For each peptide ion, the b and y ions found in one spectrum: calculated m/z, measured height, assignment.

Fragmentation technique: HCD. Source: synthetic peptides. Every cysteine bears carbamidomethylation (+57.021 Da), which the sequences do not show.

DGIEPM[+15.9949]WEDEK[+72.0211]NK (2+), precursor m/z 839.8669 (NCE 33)
147.113, 180 = y1
173.056, 125 = b2
261.156, 360 = y2
286.140, 693 = b3
415.182, 135 = b4
461.272, 365 = y3
584.253, 70 = y8 2+
590.314, 365 = y4
632.779, 1000 = y9 2+
705.341, 554 = y5
834.384, 491 = y6
845.350, 40 = b7
1020.463, 926 = y7
1167.499, 211 = y8
1264.551, 958 = y9
1393.594, 66 = y10

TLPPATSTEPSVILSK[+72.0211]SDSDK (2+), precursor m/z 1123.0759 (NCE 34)
147.113, 135 = y1
215.139, 104 = b2
262.140, 89 = y2
349.172, 94 = y3
551.231, 190 = y5
751.347, 84 = y6
838.379, 249 = y7
951.463, 214 = y8
967.484, 200 = y18 2+
1016.010, 1000 = y19 2+
1064.547, 164 = y9
1347.700, 465 = y12
1664.823, 112 = y15

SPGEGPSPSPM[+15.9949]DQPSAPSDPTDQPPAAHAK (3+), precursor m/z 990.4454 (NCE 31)
185.092, 375 = b2
218.150, 159 = y2
242.114, 153 = b3
355.209, 145 = y3
371.156, 393 = b4
426.246, 33 = y4
428.178, 69 = b5
525.230, 50 = b6
566.791, 221 = y11 2+
594.336, 175 = y6
612.262, 159 = b7
624.304, 68 = y12 2+
691.389, 1000 = y7
716.347, 868 = y14 2+
796.347, 664 = b9
819.447, 162 = y8
843.908, 139 = y17 2+
893.400, 11 = b10
934.474, 149 = y9
1035.522, 146 = y10
1040.435, 226 = b11
1087.495, 29 = y21 2+
1132.575, 444 = y11
1155.462, 131 = b12
1179.537, 63 = y23 2+
1247.601, 14 = y12
1271.579, 118 = y25 2+
1283.521, 677 = b13
1300.090, 68 = y26 2+
1334.634, 56 = y13
1431.686, 811 = y14
1467.606, 58 = b15
1502.723, 74 = y15
1538.643, 40 = b16
1686.808, 78 = y17

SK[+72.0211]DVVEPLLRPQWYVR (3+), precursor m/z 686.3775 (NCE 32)
175.119, 107 = y1
274.187, 10 = y2
288.155, 223 = b2
376.198, 1 = y5 2+
403.182, 300 = b3
437.251, 1 = y3
502.251, 54 = b4
502.775, 12 = y7 2+
601.319, 11 = b5
605.346, 10 = b10 2+
615.859, 3 = y9 2+
623.330, 3 = y4
664.385, 322 = y10 2+
728.907, 189 = y11 2+
730.362, 3 = b6
778.441, 456 = y12 2+
827.975, 304 = y13 2+
848.441, 80 = y6
885.489, 1000 = y14 2+
985.547, 6 = y15 2+
1306.737, 5 = b11
1456.806, 1 = y11

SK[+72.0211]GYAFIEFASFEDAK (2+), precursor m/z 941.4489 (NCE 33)
147.113, 1000 = y1
218.150, 168 = y2
288.155, 375 = b2
333.177, 127 = y3
345.177, 550 = b3
609.288, 130 = y5
696.320, 225 = y6
726.346, 149 = b6
767.357, 217 = y7
914.425, 224 = y8
1043.468, 180 = y9
1156.552, 192 = y10
1303.620, 180 = y11

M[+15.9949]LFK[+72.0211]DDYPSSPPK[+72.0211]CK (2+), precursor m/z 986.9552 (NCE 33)
147.113, 90 = y1
261.127, 980 = b2
408.195, 1000 = b3
608.311, 152 = b4
723.338, 65 = b5
838.365, 136 = b6
1001.428, 83 = b7

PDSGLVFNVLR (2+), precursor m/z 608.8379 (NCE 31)
175.119, 1000 = y1
213.087, 862 = b2
288.203, 204 = y2
300.119, 382 = b3
357.140, 196 = b4
387.271, 54 = y3
470.225, 204 = b5
501.314, 177 = y4
502.798, 35 = y9 2+
569.293, 149 = b6
648.383, 750 = y5
716.361, 7 = b7
747.451, 905 = y6
830.404, 9 = b8
860.535, 182 = y7
917.557, 457 = y8
1004.589, 864 = y9
1119.616, 851 = y10